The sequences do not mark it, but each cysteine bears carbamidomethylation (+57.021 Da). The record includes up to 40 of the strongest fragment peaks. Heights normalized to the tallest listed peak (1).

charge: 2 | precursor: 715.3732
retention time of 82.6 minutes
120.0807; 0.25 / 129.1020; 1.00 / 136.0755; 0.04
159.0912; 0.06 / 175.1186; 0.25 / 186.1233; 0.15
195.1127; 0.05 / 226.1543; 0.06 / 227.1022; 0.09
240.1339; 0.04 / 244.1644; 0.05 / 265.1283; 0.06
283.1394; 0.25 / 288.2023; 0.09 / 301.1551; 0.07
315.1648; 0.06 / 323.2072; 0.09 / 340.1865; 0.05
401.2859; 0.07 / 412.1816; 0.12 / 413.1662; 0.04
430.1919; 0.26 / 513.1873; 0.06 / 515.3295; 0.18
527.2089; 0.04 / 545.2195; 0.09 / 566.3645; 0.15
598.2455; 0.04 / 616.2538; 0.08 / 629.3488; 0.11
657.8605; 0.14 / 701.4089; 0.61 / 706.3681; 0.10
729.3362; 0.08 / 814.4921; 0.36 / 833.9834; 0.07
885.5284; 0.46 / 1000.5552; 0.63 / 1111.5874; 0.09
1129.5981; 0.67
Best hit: no peptide assigned

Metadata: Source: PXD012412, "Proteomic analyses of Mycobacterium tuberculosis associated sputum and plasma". The study covers Mycobacterium tuberculosis and Homo sapiens. The sample: extract: FASP tryptic digest. Cleavage enzyme: trypsin. Instrument used: Q Exactive. Fragmentation used: HCD.